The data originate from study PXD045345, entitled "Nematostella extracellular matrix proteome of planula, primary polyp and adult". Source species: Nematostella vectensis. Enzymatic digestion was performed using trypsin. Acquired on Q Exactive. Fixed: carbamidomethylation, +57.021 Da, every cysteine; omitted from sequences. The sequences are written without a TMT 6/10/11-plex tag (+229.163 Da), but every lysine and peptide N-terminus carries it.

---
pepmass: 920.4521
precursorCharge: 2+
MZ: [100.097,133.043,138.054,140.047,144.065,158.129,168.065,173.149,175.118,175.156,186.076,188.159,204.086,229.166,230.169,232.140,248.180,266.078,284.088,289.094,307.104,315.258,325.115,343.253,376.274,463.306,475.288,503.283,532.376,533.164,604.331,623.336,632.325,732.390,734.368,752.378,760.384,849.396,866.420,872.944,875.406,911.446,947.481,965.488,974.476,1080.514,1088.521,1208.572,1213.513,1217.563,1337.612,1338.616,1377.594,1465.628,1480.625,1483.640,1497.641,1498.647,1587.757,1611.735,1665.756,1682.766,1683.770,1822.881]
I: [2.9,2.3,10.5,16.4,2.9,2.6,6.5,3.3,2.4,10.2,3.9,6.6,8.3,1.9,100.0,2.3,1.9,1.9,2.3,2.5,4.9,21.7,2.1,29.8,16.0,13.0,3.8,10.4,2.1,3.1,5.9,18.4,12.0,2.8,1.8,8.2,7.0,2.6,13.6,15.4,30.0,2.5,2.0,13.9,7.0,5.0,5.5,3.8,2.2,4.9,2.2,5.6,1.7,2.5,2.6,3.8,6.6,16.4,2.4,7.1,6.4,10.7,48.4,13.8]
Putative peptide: ICEQDVNECSK (very strong, 99%)
Modified residues: only the fixed ones; Calculated monoisotopic mass: 1838.8908 Da; Error: -0.6 ppm; Share of listed intensity explained: 61%; Bonds covered: 10 of 10; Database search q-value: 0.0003; From protein: EGF-like domain-containing protein (NEMVEDRAFT_v1g197208, A7RHH9); Protein positions: 1250-1260; Species: Nematostella vectensis; Measured neutral mass: 1838.890 Da
Annotated peaks: {"230.169": "cleaved tag", "875.406": "b5", "343.253": "b1", "315.258": "a1", "623.336": "y3", "376.274": "y1", "965.488": "y6", "866.420": "y5", "463.306": "y2", "632.325": "b3", "503.283": "b2", "752.378": "y4", "974.476": "b6", "760.384": "b4", "1497.641": "y10", "604.331": "a3", "1088.521": "b7", "1080.514": "y7", "1217.563": "b8", "475.288": "a2", "1208.572": "y8", "533.164": "internal CEQD", "732.390": "a4", "1480.625": "y10-NH3", "849.396": "y5-NH3", "911.446": "precursor-H2O(2+)", "133.043": "imm C(cam)", "1337.612": "y9", "947.481": "y6-H2O", "734.368": "y4-H2O", "1377.594": "b9"}